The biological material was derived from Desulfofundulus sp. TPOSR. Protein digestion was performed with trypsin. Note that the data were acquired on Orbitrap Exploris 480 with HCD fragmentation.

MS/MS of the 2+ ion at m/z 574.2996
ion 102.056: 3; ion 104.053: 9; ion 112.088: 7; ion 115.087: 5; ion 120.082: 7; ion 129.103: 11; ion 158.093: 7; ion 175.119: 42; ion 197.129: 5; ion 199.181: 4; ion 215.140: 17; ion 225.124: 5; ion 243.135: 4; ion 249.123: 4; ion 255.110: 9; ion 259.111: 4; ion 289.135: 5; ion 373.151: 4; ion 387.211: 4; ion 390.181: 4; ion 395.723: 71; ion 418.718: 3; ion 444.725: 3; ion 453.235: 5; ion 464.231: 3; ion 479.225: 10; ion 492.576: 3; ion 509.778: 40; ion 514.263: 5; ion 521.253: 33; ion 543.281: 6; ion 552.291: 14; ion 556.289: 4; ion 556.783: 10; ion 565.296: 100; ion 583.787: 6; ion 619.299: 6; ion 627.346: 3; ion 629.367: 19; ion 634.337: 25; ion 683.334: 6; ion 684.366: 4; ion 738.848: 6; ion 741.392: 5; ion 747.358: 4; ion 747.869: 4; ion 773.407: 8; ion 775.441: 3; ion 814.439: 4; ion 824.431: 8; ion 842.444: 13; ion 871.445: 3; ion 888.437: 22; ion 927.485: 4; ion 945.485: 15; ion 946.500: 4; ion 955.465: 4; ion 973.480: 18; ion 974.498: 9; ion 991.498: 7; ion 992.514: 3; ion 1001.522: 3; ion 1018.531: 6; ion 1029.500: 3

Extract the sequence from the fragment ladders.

For the precursor at m/z 574.2996 in charge state 2+, the neutral mass is 1146.585 Da.

y series, read from the C-terminus, starting from water plus a proton (19.018):
y1 175.119: +156.101 = R
y 464.231: +289.112 = a gap, left open
y 521.253: +57.022 = G
y 634.337: +113.084 = L/I
From the end of the y ladder to the whole peptide (MH+): 513.25 = a gap, left open

Series: b; read from: N-terminus; start: a proton (1.007):
b2 243.135: +242.128 = a gap that may be E + L/I, or K + N (this step gives no order)
b4 514.263: +271.128 = a gap that may be D + R (this step gives no order)
b5 627.346: +113.083 = L/I
b6 684.366: +57.020 = G
b7 741.392: +57.026 = G
b8 842.444: +101.052 = T
b9 973.480: +131.036 = M
Subtracting water and the last b ion from MH+: 156.10 = R

From these steps alone: <gap 242.128><gap 271.128>LGGTMR. I and L are not distinguished.

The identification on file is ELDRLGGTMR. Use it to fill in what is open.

Gap 242.128 -> EL (242.127)
Gap 271.128 -> DR (271.128)
Calculated mass 1146.582 Da; observed 1146.585 Da.

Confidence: high, 99%
What each peak is:
- parent-H2O++, 565.30
- y7++, 395.72
- y1, 175.12
- y9++, 509.78
- y5, 521.25
- y6, 634.34
- y8-NH3, 888.44
- b9, 973.48
- a2, 215.14
- a9, 945.49
- b8, 842.44
- immonium M, 104.05
- b8-H2O, 824.43
- y7-NH3, 773.41
- immonium R-NH3, 112.09
- y1-NH3, 158.09
- b4, 514.26
- b7, 741.39
- y2-NH3, 289.14
- b2-H2O, 225.12
- y8++, 453.24
- y3-NH3, 390.18
- b2, 243.14
- a8, 814.44
- y7-NH3++, 387.21
- b6, 684.37
- b9-H2O, 955.47
- y8-NH3++, 444.73
- a1, 102.06
- y9-NH3, 1001.52
- y4, 464.23
- b5, 627.35